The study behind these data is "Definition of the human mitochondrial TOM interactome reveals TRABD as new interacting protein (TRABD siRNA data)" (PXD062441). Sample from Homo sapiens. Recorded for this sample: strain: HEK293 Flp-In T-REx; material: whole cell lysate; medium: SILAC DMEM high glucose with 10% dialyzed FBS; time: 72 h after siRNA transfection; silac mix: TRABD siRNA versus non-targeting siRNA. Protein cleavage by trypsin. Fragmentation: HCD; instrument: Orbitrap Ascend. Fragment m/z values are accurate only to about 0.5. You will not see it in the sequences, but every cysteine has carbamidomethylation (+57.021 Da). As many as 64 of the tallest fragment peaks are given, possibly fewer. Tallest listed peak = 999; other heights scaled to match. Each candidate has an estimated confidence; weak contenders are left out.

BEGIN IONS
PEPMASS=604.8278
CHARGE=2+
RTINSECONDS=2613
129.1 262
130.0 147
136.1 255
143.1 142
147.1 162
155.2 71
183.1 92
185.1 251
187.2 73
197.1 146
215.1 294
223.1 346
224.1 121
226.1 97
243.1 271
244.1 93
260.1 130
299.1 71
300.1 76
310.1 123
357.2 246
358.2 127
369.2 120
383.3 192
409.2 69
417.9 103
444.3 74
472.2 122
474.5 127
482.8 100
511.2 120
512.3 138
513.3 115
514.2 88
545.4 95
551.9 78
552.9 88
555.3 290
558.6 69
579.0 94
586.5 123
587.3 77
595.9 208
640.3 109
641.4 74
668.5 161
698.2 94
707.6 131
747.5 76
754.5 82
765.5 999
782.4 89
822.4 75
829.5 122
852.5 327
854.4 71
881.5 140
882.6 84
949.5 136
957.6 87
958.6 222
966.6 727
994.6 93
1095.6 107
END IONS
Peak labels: 765.5 [y7], 966.6 [y9], 852.5 [y8], 215.1 [a2], 555.3 [y5], 243.1 [b2], 185.1 [y1], 357.2 [b3], 595.9 [p-H2O++], 383.3 [y7++], 668.5 [y6], 949.5 [y9-NH3], 369.2 [y3], 1095.6 [y10], 747.5 [y7-H2O], 822.4 [b8-H2O], 444.3 [b4]
Possible sequences:
* LENSPLGEALR[+10.0083] (high)
PTMs: a heavy SILAC label on R11; Molecular formula: C45[13C]6H87N11[15N]4O18; Calculated monoisotopic mass: 1207.6436 Da; Intensity explained: 45%; Bond coverage: 8 of 10; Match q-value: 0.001; Protein's organism: Homo sapiens; Precursor neutral mass: 1207.641 Da